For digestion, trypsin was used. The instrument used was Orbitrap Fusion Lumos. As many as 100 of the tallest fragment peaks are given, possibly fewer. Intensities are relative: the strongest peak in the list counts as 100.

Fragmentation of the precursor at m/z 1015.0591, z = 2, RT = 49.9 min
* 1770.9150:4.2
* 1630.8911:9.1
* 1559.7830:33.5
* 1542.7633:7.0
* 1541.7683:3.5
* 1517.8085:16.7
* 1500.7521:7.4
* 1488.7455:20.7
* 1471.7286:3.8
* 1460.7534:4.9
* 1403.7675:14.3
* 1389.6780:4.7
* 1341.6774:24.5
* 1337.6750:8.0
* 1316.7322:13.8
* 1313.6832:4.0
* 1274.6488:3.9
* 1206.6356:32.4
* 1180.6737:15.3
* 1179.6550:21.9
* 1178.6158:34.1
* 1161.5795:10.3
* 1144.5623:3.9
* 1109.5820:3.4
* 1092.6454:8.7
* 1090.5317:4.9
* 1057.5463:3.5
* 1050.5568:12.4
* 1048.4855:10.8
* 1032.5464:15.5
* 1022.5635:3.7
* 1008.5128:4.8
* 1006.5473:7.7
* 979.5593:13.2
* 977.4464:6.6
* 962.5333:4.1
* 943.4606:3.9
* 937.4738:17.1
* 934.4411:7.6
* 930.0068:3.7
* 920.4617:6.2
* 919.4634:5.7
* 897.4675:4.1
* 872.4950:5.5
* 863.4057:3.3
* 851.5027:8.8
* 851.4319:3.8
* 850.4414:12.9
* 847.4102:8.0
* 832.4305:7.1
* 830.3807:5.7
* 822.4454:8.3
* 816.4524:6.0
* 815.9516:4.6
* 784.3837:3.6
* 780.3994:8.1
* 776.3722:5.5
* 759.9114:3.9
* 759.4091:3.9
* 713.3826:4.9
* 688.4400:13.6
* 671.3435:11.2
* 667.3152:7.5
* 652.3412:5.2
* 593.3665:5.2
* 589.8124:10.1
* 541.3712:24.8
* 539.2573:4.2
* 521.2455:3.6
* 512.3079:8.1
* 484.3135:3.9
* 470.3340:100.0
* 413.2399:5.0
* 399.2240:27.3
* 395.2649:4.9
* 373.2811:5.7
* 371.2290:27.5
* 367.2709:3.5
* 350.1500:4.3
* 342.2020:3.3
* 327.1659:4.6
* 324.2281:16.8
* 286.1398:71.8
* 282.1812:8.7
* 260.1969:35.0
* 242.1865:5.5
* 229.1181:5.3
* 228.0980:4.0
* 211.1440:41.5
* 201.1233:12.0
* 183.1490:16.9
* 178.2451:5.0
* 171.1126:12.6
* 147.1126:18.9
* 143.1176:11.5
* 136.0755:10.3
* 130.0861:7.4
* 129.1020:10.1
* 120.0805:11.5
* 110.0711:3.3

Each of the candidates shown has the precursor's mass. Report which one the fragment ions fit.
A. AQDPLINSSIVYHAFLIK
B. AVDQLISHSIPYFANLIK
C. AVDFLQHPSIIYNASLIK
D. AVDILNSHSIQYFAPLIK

AVDILNSHSIQYFAPLIK, labeled D.

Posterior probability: 99%
Assignments:
110.0711 immonium H
120.0805 immonium F
129.1020 y1-H2O
130.0861 y1-NH3
136.0755 immonium Y
143.1176 a2
147.1126 y1
171.1126 b2
183.1490 int(PL-CO)
201.1233 int(SI)
211.1440 int(PL)
229.1181 int(DI)
242.1865 y2-H2O
260.1969 y2
282.1812 int(APL)
286.1398 b3
324.2281 int(PLI)
342.2020 int(DIL)
371.2290 a4
373.2811 y3
395.2649 int(APLI)
399.2240 b4
470.3340 y4
484.3135 a5
512.3079 b5
541.3712 y5
589.8124 b11++
671.3435 b12++
688.4400 y6
713.3826 b7
759.4091 y13++
759.9114 y13++ isotope
780.3994 b14++
815.9516 y14++
816.4524 y14++ isotope
822.4454 a8
832.4305 b8-H2O
850.4414 b8
851.5027 y7
872.4950 y15++
919.4634 b9-H2O
920.4617 b9-H2O isotope
930.0068 y16++
937.4738 b9
962.5333 y8-NH3
979.5593 y8
1006.5473 p-NH3++
1022.5635 a10
1032.5464 b10-H2O
1050.5568 b10
1092.6454 y9
1161.5795 b11-NH3
1178.6158 b11
1313.6832 a12
1316.7322 y11
1341.6774 b12
1403.7675 y12
1460.7534 a13
1471.7286 b13-NH3
1488.7455 b13
1517.8085 y13
1541.7683 b14-H2O
1542.7633 b14-NH3
1559.7830 b14
1630.8911 y14
Probably co-isolated: TGSVWYMPGGESSVGLLYK [z=2] - y5 593.3665, y11 1109.5820, y12 1206.6356, y13 1337.6750